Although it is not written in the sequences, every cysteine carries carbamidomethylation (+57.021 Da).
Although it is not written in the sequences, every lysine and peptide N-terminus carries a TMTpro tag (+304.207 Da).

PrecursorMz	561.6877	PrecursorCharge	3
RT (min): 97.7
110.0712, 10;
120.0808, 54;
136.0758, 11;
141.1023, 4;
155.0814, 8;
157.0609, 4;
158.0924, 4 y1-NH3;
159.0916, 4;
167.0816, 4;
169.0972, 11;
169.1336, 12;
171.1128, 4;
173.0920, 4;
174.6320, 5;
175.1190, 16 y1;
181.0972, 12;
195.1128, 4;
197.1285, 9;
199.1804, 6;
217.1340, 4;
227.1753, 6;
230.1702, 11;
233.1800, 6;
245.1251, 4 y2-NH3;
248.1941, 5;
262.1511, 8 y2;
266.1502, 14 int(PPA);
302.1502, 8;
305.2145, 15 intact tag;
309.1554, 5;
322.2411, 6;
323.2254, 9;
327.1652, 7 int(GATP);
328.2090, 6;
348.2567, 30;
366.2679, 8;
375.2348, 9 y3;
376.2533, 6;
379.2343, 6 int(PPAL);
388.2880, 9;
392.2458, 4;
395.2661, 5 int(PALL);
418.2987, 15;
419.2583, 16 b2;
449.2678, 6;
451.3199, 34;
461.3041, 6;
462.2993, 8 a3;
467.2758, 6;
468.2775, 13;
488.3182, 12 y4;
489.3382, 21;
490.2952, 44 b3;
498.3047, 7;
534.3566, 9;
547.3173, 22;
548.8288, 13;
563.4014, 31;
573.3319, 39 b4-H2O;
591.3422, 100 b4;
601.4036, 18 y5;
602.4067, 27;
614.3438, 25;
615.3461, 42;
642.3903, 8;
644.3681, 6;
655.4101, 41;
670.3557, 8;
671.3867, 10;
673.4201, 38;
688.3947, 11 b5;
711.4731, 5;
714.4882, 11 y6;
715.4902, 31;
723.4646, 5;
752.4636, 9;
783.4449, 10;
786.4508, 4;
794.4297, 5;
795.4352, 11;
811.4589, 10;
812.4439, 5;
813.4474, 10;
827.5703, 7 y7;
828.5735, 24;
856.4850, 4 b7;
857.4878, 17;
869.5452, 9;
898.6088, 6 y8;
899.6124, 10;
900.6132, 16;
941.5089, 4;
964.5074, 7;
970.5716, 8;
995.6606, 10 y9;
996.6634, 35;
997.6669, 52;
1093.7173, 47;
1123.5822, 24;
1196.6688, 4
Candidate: GGATPPALLLLLSR
P(correct): 99%
Modifications: only the fixed ones; Intensity explained: 26%; Backbone bonds with an ion: 12 of 13; Protein match: Vacuolar protein sorting-associated protein 51 homolog (Vps51, A6HZC7); Location: 516-529; Species: Rattus norvegicus; Stretches of unproven order: G1-G2

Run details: The sample analysed here came from Rattus norvegicus. Sample details: material: hippocampus; time: aged (70 weeks old at start); tmt mix: ethanol gavage and water gavage rats; fraction: 1. The protease here was trypsin. Tandem mass spectra were obtained on Q Exactive HF.